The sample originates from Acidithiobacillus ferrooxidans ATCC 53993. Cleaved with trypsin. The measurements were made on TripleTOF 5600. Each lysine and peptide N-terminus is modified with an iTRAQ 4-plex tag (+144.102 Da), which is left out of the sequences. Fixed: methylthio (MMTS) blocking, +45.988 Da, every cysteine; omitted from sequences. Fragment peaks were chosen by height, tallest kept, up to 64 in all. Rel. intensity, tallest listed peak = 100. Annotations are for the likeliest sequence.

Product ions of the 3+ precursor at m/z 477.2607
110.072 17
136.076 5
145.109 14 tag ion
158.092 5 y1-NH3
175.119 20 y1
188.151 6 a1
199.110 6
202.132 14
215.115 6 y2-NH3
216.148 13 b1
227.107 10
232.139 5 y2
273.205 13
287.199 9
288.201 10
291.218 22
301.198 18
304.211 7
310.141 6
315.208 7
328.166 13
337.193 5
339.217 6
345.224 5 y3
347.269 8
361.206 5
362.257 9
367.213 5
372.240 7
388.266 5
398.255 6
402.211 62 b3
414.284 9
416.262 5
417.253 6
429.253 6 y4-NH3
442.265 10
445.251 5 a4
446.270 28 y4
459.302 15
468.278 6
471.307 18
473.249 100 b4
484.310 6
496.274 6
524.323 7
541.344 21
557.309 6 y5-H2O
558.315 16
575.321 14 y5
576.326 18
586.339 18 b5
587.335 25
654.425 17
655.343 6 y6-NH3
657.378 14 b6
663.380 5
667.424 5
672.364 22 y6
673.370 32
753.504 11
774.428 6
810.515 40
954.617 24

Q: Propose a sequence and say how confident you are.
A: AADALATPETIGR
Chance of being right: 99%